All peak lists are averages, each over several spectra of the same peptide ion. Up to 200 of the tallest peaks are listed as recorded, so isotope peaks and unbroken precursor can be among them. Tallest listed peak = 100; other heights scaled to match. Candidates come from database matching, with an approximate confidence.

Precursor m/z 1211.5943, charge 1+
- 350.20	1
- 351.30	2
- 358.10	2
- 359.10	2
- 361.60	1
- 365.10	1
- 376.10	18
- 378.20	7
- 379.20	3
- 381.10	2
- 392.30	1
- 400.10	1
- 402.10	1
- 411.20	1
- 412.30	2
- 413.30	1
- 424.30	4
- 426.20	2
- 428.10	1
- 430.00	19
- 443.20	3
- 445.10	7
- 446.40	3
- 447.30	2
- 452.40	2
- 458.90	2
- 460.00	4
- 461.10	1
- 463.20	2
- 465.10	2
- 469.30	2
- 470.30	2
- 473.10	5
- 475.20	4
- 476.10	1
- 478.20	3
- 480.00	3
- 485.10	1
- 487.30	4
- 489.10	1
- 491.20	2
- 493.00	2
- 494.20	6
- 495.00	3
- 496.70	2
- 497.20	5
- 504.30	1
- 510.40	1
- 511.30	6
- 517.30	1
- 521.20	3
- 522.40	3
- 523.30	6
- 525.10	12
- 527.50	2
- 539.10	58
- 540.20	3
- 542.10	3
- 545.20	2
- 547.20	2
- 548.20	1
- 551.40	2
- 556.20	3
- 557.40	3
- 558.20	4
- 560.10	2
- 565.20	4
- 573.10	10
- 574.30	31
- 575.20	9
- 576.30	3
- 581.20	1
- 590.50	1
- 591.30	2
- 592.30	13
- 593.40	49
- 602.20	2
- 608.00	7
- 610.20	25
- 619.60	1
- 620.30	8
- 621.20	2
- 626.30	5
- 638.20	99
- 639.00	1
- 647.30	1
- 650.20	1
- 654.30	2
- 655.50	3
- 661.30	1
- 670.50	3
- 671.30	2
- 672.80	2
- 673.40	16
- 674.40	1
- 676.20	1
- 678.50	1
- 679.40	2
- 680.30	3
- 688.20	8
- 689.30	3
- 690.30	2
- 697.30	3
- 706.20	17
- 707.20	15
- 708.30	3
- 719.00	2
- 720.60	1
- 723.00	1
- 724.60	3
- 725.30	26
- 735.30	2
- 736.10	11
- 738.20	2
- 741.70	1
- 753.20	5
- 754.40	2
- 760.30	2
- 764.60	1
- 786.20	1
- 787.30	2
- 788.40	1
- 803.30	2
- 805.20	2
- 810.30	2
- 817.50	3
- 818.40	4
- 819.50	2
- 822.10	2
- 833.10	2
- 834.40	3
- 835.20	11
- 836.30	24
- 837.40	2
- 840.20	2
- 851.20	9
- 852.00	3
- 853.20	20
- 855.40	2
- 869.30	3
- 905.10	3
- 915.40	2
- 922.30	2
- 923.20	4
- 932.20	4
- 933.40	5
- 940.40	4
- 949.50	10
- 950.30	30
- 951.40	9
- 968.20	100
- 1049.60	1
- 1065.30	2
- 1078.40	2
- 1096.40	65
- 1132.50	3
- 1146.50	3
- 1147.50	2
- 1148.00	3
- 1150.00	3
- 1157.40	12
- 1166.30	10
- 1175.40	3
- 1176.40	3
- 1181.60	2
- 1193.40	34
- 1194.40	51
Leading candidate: DFIYVSQDPK
How sure: very high
PTMs: none; Chemical formula: C56H82N12O18; Theoretical neutral mass: 1210.5870 Da; Matched intensity: 56%; Bond coverage: 8 of 9; Protein match: Trifunctional enzyme subunit beta, mitochondrial (Hadhb, Q60587); Protein positions: 340-349
Peaks accounted for:
- y5, 574.30
- y6, 673.40
- y7, 836.30
- y8, 949.50
- y9, 1096.40
- b3, 376.10
- b4, 539.10
- b5, 638.20
- b6, 725.30
- b7, 853.20
- b8, 968.20
- b5-H2O, 620.30
- b7-H2O, 835.20
- b8-H2O, 950.30
- a5, 610.20
- precursor-H2O, 1193.40
- precursor-NH3, 1194.40
- b4 iso1, 540.20
- y5 iso1, 575.20
- b5-H2O iso1, 621.20
- y6 iso1, 674.40
- y7 iso1, 837.40
- b8-H2O iso1, 951.40

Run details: Sample origin: Rattus norvegicus. The experiment used CID for fragmentation. Low-resolution MS/MS; allow 0.5 m/z on fragment masses.